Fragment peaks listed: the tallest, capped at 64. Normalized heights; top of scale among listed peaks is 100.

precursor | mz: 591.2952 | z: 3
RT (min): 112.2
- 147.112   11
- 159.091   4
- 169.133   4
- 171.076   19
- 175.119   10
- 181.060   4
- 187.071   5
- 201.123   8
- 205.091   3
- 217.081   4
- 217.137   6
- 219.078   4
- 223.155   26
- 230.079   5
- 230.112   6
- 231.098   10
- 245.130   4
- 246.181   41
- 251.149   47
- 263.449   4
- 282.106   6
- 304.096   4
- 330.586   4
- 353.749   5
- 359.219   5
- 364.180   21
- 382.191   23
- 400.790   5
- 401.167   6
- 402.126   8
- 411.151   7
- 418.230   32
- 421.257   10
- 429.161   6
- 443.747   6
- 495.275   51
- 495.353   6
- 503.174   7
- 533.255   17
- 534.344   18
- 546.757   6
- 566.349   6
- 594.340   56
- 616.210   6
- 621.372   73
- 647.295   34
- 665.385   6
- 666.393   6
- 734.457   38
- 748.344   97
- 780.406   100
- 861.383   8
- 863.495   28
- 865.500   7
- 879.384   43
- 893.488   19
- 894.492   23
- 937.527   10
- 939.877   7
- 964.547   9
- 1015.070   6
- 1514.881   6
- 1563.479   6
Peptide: HIMLVADLMTNDGDVK (99%)
Mods: none | Chemical formula: C75H126N20O25S2 | Calculated mass: 1770.8644 Da | Mass error: -0.4 ppm | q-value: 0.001
Explained peaks: y1 (147.112); y2 (246.181); y4 (418.230); y5 (533.255); y6 (647.295); y7 (748.344); y8 (879.384); b2 (251.149); b3 (382.191); b4 (495.275); b5 (594.340); b6 (665.385); b7 (780.406); b8 (893.488); y8-H2O (861.383); b3-H2O (364.180); a2 (223.155); a5 (566.349); internal AD (187.071); internal IM-CO (217.137); internal ND (230.079); internal IM (245.130); internal NDGD (402.126)

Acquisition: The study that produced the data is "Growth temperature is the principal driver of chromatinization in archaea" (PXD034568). Sample conditions: organism: Methanomassiliicoccus luminyensis; strain: DSM 25720; material: cells; extract: whole cell extract; time: 10 days growth. The sample was digested using trypsin. MS/MS on Q Exactive, fragmentation by HCD.